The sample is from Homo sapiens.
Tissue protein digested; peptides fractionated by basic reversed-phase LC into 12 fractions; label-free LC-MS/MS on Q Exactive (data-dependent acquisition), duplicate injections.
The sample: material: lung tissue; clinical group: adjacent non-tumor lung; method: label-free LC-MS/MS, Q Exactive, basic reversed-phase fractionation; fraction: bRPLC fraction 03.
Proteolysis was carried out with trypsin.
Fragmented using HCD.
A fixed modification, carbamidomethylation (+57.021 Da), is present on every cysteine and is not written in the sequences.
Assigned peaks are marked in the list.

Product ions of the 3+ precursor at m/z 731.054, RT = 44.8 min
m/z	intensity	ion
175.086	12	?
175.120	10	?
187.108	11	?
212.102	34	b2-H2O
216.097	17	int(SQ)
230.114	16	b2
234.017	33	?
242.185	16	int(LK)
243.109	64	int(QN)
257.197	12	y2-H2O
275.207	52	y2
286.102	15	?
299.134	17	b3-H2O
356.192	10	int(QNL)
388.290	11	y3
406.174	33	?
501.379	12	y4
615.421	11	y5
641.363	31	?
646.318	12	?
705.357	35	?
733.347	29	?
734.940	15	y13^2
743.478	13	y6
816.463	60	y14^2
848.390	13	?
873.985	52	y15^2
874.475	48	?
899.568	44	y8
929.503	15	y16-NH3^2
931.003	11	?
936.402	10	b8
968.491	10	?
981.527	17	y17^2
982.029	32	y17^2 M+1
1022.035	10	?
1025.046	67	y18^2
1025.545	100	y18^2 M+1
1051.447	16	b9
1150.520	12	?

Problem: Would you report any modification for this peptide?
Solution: Yes, it has carbamylation on the N-terminus.

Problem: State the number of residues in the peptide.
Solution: Residues: 19.

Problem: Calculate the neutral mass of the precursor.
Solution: Subtract 1.00728 from the m/z and multiply the result by 3: 2190.140 Da.

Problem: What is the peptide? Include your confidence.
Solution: (+43.01)-VSSQDYGRDLQGVQNLLKK
Estimated probability: 99%

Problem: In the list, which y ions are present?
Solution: y2, y3, y4, y5, y6, y8, y13, y14, y15, y17 and y18.